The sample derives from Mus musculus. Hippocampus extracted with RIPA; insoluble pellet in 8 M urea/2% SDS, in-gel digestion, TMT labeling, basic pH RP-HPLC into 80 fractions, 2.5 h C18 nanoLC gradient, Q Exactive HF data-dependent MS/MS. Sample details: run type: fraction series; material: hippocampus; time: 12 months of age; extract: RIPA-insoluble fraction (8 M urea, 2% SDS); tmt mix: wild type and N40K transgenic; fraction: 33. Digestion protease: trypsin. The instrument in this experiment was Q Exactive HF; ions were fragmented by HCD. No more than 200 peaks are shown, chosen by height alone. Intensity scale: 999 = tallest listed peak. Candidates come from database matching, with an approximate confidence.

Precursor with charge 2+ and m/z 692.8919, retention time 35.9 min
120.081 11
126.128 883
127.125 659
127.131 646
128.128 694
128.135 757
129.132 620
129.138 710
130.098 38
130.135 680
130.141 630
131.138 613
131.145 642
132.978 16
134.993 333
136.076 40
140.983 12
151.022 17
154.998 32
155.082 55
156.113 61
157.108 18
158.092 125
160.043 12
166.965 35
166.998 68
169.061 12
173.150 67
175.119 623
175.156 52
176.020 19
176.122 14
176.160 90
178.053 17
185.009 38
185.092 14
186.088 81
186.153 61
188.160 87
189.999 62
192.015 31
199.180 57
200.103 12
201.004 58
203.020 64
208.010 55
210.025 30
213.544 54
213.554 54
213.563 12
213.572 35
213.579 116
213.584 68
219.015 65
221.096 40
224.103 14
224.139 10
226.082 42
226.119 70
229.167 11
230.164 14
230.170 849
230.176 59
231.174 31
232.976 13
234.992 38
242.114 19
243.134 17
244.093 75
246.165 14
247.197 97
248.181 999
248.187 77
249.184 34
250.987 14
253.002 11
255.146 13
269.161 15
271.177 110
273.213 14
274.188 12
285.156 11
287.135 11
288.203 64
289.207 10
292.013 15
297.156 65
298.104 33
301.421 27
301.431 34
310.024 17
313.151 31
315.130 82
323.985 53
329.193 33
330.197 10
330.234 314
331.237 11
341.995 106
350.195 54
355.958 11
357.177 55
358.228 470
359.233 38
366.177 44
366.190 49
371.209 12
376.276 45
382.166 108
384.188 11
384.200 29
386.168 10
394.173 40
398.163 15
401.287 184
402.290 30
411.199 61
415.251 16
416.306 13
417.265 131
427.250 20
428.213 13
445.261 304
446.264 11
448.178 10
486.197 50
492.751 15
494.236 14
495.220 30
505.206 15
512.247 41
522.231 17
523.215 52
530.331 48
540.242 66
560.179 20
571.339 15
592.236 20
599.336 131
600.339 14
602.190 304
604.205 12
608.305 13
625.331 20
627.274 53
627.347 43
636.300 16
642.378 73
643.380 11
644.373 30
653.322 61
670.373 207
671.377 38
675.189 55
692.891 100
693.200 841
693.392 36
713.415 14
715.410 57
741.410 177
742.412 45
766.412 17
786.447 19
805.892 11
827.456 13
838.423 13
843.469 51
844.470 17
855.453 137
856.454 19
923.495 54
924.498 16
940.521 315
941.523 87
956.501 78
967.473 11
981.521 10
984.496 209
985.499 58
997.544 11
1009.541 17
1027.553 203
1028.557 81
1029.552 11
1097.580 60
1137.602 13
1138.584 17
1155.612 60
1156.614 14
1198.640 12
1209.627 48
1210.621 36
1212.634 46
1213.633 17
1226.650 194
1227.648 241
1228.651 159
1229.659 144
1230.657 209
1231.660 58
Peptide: [TMT6plex]-QSPGAANELLR [99%]
PTMs: a TMT 6/10/11-plex tag on the N-terminus
Molecular formula: C56[13C]4H102N17[15N]O19
Error: +1.4 ppm
Share of listed intensity explained: 65%
Backbone bonds with an ion: 10 of 10
Species: Mus musculus
Measured neutral mass: 1383.769 Da
Residues whose order the peaks leave open: none
Interpreted peaks: 126.128 -> tag reporter, 127.125 -> tag reporter, 127.131 -> tag reporter, 128.128 -> tag reporter, 128.135 -> tag reporter, 129.132 -> tag reporter, 129.138 -> tag reporter, 130.135 -> tag reporter, 130.141 -> tag reporter, 131.138 -> tag reporter, 131.145 -> tag reporter, 157.108 -> y1-H2O, 158.092 -> y1-NH3, 175.119 -> y1, 176.122 -> y1 13C, 200.103 -> int GAA, 224.103 -> int SPG-H2O, 226.119 -> int PGA, 230.170 -> intact tag, 231.174 -> intact tag 13C, 242.114 -> int SPG, 271.177 -> y2-NH3, 288.203 -> y2, 289.207 -> y2 13C, 297.156 -> int PGAA, 313.151 -> int SPGA, 315.130 -> int ANE, 330.234 -> a1, 331.237 -> a1 13C, 357.177 -> int NEL, 358.228 -> b1, 359.233 -> b1 13C, 386.168 -> int AANE, 401.287 -> y3, 402.290 -> y3 13C, 411.199 -> int PGAAN, 417.265 -> a2, 427.250 -> b2-H2O, 428.213 -> int ANEL, 445.261 -> b2, 446.264 -> b2 13C, 530.331 -> y4, 540.242 -> int PGAANE, 571.339 -> a4, 599.336 -> b4, 600.339 -> b4 13C, 627.347 -> y5-NH3, 642.378 -> a5, 643.380 -> a5 13C, 644.373 -> y5, 670.373 -> b5, 671.377 -> b5 13C, 692.891 -> prec++, 693.392 -> prec++ 13C, 713.415 -> a6, 715.410 -> y6, 741.410 -> b6, 742.412 -> b6 13C, 786.447 -> y7, 827.456 -> a7, 838.423 -> b7-NH3, 843.469 -> y8, 844.470 -> y8 13C, 855.453 -> b7, 856.454 -> b7 13C, 923.495 -> y9-NH3, 924.498 -> y9-NH3 13C, 940.521 -> y9, 941.523 -> y9 13C, 956.501 -> a8, 967.473 -> b8-NH3, 984.496 -> b8, 985.499 -> b8 13C, 1009.541 -> y10-H2O, 1027.553 -> y10, 1028.557 -> y10 13C, 1029.552 -> y10 13C2, 1097.580 -> b9